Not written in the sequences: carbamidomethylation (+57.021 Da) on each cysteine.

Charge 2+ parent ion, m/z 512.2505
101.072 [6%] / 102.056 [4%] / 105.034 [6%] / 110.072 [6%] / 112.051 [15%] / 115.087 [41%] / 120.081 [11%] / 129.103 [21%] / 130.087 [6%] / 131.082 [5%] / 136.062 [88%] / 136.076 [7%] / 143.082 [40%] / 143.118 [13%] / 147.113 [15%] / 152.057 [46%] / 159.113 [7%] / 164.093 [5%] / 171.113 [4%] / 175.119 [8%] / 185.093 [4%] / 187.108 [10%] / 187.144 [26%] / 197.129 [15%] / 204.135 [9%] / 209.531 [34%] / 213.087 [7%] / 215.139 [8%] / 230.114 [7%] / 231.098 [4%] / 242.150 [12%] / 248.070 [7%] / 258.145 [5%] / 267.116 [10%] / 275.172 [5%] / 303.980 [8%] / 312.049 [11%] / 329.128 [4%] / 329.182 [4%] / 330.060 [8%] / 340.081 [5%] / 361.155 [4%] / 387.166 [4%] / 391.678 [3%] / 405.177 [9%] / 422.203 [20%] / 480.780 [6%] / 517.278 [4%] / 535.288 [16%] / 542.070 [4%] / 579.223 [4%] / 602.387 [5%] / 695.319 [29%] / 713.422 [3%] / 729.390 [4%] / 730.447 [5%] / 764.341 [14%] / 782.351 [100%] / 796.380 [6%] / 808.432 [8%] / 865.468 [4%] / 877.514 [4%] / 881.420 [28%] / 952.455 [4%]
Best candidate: AAVSCLW(+31.99)GK (90%)
Modifications: dioxidation on W7; Formula: C44H70N12O14S; Mass error: +0.9 ppm; Share of listed intensity explained: 50%; Bond coverage: 8 of 8; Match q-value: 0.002
Peak annotations:
147.113 y(1) +K
204.135 y(2) +G
422.203 y(3) +W(+31.99)
535.288 y(4) +L
695.319 y(5) +C
782.351 y(6) +S
391.678 y(6)++
881.420 y(7) +V
952.455 y(8) +A
143.082 b(2) +AA
242.150 b(3) +V
329.182 b(4) +S
129.103 y(1)-H2O
130.087 y(1)-NH3
187.108 y(2)-NH3
405.177 y(3)-NH3
517.278 y(4)-H2O
764.341 y(6)-H2O
115.087 a(2)
143.118 internal AV-CO
171.113 internal AV
248.070 internal SC
258.145 internal AVS
361.155 internal SCL
579.223 internal SCLW(+31.99)

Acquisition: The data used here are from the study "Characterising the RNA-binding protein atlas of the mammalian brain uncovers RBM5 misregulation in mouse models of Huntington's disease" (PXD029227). The sample material stems from Mus musculus. Recorded for this sample: material: brain hemisphere dissociated cells; genotype: wild type (R6/2 littermate); treatment: UV cross-linked (254 nm); extract: oligo(dT) pull-down of RNA-bound peptides; method: Q Exactive HF, C18 nanoLC, DDA. Digestion: trypsin. Ion dissociation was performed by HCD.